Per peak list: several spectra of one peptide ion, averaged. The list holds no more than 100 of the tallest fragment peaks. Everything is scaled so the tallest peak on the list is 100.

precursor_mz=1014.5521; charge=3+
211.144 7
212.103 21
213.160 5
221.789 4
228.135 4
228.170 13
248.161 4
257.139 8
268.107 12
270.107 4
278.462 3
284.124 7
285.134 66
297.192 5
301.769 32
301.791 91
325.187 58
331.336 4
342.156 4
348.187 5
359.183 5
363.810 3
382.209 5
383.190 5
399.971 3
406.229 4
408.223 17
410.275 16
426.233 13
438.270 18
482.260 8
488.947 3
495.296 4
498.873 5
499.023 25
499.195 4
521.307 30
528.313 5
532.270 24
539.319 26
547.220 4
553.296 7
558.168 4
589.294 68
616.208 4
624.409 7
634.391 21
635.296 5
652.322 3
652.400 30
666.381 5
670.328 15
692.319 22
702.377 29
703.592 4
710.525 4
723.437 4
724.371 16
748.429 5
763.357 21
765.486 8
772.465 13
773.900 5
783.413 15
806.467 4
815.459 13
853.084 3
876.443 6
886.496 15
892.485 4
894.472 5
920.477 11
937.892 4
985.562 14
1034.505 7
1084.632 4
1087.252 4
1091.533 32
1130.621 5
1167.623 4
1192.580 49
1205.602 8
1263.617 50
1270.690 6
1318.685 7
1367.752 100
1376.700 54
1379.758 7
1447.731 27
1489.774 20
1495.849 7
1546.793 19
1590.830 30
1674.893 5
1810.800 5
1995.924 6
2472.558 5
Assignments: 257.14 a2; 284.12 int(PGE); 285.13 b2; 342.16 b3; 348.19 y4; 383.19 int(PGEV); 482.26 int(PGEVV); 532.27 y6; 553.30 int(PGEVVA); 589.29 y7; 652.32 b6-H2O; 670.33 b6; 702.38 y8; 724.37 b13^2; 748.43 y16^2; 773.90 b14^2; 783.41 b7; 815.46 y9; 886.50 y10; 892.49 a8; 920.48 b8; 985.56 y11; 1084.63 y12; 1205.60 b11; 1270.69 y14; 1318.69 b12; 1367.75 y15; 1447.73 b13; 1495.85 y16; 1546.79 b14; 1674.89 b15
Matches:
1. FHGQTVLHGIDLEVKPGEVVAIIGPSGSGK: firm, 99%
Mods: none; Molecular formula: C137H221N37O41; Backbone bonds with an ion: 19 of 29; Protein: L-cystine transport system ATP-binding protein TcyN (tcyN, P37774); Residues: 13-42; Taxon: Escherichia coli; Stretches of unproven order: F1-H2, Q4-V6, G9-D11, G17-E18, P25-S26, G27-K30

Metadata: Sample from Escherichia coli. Fragmentation was done with HCD.